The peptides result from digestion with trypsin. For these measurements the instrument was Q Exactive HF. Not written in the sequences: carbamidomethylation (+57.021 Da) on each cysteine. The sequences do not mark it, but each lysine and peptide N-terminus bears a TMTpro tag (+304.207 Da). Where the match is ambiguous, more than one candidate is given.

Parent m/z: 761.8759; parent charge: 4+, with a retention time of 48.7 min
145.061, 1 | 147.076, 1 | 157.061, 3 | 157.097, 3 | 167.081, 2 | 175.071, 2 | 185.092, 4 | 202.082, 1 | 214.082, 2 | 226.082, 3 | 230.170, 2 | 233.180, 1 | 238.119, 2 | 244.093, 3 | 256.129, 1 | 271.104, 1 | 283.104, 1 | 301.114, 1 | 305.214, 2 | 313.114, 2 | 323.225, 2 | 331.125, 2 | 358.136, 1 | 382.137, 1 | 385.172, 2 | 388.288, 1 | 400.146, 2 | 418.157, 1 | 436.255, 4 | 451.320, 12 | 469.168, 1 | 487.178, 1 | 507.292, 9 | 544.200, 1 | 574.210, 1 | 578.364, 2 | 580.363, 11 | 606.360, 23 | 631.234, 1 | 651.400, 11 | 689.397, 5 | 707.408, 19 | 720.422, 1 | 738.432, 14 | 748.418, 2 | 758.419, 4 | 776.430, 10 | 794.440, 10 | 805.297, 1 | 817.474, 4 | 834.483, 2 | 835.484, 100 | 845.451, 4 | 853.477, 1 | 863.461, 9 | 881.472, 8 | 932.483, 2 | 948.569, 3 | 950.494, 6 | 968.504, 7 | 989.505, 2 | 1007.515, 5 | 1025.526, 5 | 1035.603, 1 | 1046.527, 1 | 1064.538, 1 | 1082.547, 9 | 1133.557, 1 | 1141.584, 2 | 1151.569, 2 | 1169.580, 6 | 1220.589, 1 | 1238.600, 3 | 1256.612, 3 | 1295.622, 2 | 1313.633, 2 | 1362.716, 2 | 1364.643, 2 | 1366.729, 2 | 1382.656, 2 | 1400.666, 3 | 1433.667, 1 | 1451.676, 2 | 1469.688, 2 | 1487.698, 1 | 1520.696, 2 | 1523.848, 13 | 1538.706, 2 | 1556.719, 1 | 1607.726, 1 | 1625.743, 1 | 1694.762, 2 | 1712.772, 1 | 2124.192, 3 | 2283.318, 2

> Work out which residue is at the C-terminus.
Lysine, i.e. K.

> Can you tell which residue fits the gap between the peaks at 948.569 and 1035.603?
Difference 87.034, in line with serine (S) (residue mass 87.032).

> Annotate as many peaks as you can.
145.061 → int SG
147.076 → int SS-CO
157.061 → int SS-H2O
157.097 → int PS-CO
167.081 → int PS-H2O
175.071 → int SS
185.092 → int PS
202.082 → int SGG
238.119 → int PSA-H2O
256.129 → int PSA
305.214 → intact tag
385.172 → int PSAE
436.255 → b1
451.320 → y1
507.292 → b2
578.364 → a3
580.363 → y2
606.360 → b3
651.400 → y3
689.397 → b4-H2O
707.408 → b4
720.422 → y4-H2O
738.432 → y4
776.430 → b5-H2O
794.440 → b5
817.474 → y5-H2O
835.484 → y5
853.477 → a6
863.461 → b6-H2O
881.472 → b6
948.569 → y6
950.494 → b7-H2O
968.504 → b7
1007.515 → b8-H2O
1025.526 → b8
1035.603 → y7
1064.538 → b9-H2O
1082.547 → b9
1141.584 → a10
1151.569 → b10-H2O
1169.580 → b10
1238.600 → b11-H2O
1256.612 → b11
1295.622 → b12-H2O
1313.633 → b12
1382.656 → b13-H2O
1400.666 → b13
1469.688 → b14-H2O
1487.698 → b14
1556.719 → b15-H2O

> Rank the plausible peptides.
MAVTSSSGGSSGSSSSSSSSSIPSAEK, near certain, 99%

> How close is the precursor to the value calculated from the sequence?
Using the theoretical m/z of 761.8760, one obtains an error of -0.1 ppm.

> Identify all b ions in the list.
b1, b2, b3, b4, b5, b6, b7, b8, b9, b10, b11, b12, b13 and b14.

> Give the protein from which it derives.
Myosin phosphatase Rho-interacting protein (Mprip, Q9ERE6), residues 175 to 201.